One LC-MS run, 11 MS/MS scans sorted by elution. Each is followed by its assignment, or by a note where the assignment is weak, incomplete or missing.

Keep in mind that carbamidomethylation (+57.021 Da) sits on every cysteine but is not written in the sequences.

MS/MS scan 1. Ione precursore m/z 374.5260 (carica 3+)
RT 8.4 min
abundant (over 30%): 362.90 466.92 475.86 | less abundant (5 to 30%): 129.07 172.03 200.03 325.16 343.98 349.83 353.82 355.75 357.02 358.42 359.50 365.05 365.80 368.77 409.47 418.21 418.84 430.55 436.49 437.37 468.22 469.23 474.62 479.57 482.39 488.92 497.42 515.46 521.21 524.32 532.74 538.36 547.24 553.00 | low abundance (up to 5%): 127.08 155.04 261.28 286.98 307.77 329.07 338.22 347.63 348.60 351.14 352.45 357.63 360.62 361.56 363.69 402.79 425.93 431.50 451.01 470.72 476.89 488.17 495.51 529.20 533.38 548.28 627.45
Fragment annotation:
521.21: y4
418.21: y7^2 +SVK
475.86: y8^2 +D
355.75: y9^3 +N
172.03: b2 +GN
466.92: y8-H2O^2
357.02: b4-NH3
349.83: b7-H2O^2 or y9-H2O^3
368.77: prec-H2O^3
Candidates: {"GNDSVKDKMK": "highly likely"}
Calculated monoisotopic mass: 1120.5547 Da | Bond coverage: 4 of 9 | Protein match: Stress response protein CsbD (csbD, P70964) | Protein positions: 2-11 | Stretches of unproven order: S4-K6, D7-K10

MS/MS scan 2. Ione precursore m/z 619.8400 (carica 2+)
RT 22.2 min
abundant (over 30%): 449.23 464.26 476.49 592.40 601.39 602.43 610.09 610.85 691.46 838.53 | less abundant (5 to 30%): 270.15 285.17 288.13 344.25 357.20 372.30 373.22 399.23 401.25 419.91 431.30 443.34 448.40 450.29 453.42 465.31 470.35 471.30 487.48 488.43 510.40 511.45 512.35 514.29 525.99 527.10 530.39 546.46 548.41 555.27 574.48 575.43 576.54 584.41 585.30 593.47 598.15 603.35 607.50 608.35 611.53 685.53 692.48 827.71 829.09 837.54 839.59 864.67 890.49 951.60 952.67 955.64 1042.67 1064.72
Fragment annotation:
464.26: y4
592.40: y5 +K
691.46: y6 +V
838.53: y7 +F
419.91: y7^2
951.60: y8 +L
476.49: y8^2
525.99: y9^2 +V
401.25: b4
548.41: b5 +F
1064.72: b10
270.15: b3-H2O
530.39: b5-H2O
465.31: y4 13C
593.47: y5 13C
692.48: y6 13C
839.59: y7 13C
952.67: y8 13C
Candidates: {"STVLFVKSSDR": "almost certain"}
Calculated monoisotopic mass: 1237.6667 Da | Bond coverage: 7 of 10 | Protein match: FMN-dependent NADH:quinone oxidoreductase 1 (azoR1, O35022) | Protein positions: 2-12 | Stretches of unproven order: S1-T2, S8-D10

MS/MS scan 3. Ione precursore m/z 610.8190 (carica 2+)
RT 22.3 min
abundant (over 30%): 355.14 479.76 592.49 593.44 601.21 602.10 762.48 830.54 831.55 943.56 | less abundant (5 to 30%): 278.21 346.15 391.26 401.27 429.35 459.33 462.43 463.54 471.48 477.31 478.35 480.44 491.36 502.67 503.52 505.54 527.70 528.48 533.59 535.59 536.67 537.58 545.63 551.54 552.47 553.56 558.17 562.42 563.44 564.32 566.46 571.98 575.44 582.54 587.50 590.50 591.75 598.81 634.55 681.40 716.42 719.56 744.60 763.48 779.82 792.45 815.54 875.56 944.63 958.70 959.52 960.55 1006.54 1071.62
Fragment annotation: nothing assigned
Candidates: no confident match

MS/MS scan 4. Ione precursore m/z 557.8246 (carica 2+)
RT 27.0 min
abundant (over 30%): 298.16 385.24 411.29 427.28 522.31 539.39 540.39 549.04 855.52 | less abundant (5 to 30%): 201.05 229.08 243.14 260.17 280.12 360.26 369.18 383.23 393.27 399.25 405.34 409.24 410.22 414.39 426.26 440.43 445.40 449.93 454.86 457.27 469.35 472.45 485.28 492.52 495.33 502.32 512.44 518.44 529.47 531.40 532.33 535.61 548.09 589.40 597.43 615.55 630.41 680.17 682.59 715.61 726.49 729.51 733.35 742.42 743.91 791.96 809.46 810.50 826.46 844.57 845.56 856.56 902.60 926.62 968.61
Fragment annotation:
260.17: y2 +LK
502.32: y4 +LE
630.41: y5 +K
729.51: y6 +V
844.57: y7 +D
472.45: y8^2 +V
529.47: y9^2 +N
485.28: b5
726.49: b7 +KL
855.52: b8 +E
968.61: b9 +L
826.46: y7-H2O
369.18: b4-NH3
457.27: a5
243.14: a3 or y2-NH3
549.04: prec-H2O^2
845.56: y7 13C
856.56: b8 13C
Candidates: {"GNVDVKLELK": "almost certain"}
Calculated monoisotopic mass: 1113.6394 Da | Bond coverage: 9 of 9 | Protein match: Organic hydroperoxide resistance protein OhrB (ohrB, P80242) | Protein positions: 127-136 | Stretches of unproven order: none

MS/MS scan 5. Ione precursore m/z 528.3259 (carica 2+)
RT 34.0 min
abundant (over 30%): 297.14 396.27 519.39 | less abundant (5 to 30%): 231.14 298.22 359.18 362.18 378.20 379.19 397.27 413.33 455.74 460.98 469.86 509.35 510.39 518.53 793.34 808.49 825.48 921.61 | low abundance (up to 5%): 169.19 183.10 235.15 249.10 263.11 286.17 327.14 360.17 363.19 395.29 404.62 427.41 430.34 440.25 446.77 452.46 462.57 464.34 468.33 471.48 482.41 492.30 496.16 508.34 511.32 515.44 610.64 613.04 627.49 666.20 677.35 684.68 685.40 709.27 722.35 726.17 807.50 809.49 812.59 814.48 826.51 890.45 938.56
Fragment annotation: nothing assigned
Candidates: no confident match

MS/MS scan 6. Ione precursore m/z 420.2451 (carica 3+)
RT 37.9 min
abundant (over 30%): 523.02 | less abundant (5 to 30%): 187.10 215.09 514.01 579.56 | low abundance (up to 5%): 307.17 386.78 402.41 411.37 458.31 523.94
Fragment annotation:
523.02: y9^2
579.56: y10^2 +L
215.09: b2 +TL
514.01: y9-H2O^2
187.10: a2
Candidates: {"TLEESLLKAVR": "more likely than not"}

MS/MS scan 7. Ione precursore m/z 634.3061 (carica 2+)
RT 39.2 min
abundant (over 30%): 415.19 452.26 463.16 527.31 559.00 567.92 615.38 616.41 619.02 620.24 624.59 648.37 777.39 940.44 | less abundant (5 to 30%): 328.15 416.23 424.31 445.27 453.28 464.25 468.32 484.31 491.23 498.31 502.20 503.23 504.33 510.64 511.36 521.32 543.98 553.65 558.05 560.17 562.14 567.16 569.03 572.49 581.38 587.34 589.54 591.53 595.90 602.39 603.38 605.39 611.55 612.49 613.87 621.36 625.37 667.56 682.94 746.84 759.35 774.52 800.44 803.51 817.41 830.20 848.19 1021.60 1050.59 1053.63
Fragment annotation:
648.37: y6
777.39: y7 +E
940.44: y8 +Y
1053.63: y9 +L
527.31: y9^2
328.15: b3 +VDL
491.23: b4 +Y
1050.59: b9
759.35: y7-H2O
Candidates: {"VDLYEPDAFAK": "more likely than not"}

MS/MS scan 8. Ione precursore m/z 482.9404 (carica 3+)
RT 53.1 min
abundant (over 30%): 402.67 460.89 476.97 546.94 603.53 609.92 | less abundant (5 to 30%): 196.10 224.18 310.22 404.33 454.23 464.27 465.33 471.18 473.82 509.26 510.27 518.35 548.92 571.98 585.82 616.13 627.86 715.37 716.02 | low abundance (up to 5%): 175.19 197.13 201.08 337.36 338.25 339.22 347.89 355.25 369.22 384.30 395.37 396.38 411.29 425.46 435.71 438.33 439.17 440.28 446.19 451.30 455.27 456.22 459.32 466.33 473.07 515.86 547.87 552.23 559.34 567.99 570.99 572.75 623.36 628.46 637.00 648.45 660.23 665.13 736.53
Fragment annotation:
175.19: y1 +R
451.30: y3 +FE
404.33: y6^2 +LSR
460.89: y7^2 +I
518.35: y8^2 +D
546.94: y9^2 +G
603.53: y10^2 +I
402.67: y10^3
355.25: b3 +QLI
224.18: b2-H2O
509.26: b5-H2O or y8-H2O^2
476.97: prec-H2O^3
Candidates: {"QLIGDILSRFER": "almost certain"}
Calculated monoisotopic mass: 1445.7991 Da | Bond coverage: 7 of 11 | Protein match: Nucleoside diphosphate kinase (ndk, P31103) | Protein positions: 17-28 | Stretches of unproven order: Q1-L2, L7-R9, F10-E11

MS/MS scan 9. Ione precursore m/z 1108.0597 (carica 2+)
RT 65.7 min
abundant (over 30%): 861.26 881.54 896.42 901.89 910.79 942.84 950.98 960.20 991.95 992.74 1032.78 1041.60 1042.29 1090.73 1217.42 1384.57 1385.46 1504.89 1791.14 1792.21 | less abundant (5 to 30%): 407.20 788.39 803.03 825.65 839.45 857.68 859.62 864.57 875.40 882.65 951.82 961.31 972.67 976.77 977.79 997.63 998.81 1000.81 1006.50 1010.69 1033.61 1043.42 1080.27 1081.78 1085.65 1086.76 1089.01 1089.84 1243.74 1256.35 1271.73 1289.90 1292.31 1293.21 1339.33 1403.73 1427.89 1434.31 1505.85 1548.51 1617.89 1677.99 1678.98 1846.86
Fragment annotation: nothing assigned
Candidates: no peptide assigned

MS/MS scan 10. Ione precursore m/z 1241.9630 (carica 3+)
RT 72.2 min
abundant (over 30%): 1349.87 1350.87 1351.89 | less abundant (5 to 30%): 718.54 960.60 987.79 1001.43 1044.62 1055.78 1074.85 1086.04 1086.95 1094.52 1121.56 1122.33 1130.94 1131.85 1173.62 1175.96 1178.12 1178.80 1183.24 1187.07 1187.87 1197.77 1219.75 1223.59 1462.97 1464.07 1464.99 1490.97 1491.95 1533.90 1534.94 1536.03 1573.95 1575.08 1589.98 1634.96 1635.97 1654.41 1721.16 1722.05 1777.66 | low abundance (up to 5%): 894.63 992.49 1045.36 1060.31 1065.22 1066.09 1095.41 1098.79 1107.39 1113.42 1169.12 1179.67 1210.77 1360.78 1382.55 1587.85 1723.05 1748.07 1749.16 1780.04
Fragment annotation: nothing assigned
Candidates: not identified

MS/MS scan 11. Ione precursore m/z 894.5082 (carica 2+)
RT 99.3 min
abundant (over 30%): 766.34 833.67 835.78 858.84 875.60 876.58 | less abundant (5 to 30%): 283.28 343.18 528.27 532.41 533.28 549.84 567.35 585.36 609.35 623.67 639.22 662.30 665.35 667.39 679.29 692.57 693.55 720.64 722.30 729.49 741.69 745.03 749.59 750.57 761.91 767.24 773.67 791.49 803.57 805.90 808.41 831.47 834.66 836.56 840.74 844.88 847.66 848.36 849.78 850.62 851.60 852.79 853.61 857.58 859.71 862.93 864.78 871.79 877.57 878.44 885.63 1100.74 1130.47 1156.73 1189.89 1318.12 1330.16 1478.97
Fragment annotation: nothing assigned
Candidates: none found

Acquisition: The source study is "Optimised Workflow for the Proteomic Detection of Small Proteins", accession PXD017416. Sample: Bacillus subtilis subsp. subtilis str. 168. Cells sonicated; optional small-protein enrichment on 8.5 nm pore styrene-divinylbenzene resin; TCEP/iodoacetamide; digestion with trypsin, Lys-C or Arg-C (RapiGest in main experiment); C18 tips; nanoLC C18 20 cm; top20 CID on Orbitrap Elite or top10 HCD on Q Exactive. Recorded for this sample: strain: 168 trp+; material: cells (intracellular proteins); extract: Arg-C digest; method: LTQ Orbitrap Elite, CID. Digestion was done with trypsin. Precursor fragmentation: CID. Expect fragment mass errors of up to 0.5 m/z.